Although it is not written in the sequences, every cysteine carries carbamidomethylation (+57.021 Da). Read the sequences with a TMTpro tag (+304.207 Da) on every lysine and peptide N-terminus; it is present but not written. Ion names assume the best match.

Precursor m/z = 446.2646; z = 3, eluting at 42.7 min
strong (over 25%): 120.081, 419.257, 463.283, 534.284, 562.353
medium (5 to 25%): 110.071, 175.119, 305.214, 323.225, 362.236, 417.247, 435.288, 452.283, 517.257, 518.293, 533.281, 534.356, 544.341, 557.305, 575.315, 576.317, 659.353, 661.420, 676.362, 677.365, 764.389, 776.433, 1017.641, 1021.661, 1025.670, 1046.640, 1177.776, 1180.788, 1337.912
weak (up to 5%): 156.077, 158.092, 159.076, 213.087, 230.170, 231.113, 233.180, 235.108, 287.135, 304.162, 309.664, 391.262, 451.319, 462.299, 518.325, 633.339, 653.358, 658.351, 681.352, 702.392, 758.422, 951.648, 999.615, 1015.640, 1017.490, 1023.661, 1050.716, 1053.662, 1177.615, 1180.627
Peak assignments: y1-NH3 158.092; y1 175.119; y2-NH3 287.135; y2 304.162; tag ion 305.214; b1 362.236; y3 417.247; a2 435.288; b2 463.283; y4 518.293; a3 534.356; b3-H2O 544.341; y5-H2O 557.305; b3 562.353; y5 575.315; y6-H2O 658.351; b4 661.420; y6 676.362
Suggested sequence: GTVVTGTLER (firm, 99%)
PTMs: only the fixed ones | Chemical formula: C51[13C]7H102N14[15N]2O19 | Precursor error: +2.8 ppm | Share of listed intensity explained: 32% | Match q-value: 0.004 | From protein: Elongation factor Tu, mitochondrial (Tufm, P85834) | Taxon: Rattus norvegicus | Measured neutral mass: 1335.772 Da | Stretches of unproven order: none

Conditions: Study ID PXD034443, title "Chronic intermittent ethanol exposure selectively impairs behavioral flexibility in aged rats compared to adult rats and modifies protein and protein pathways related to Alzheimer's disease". The specimen is from Rattus norvegicus. Digest: trypsin. Analysis was carried out on Q Exactive HF.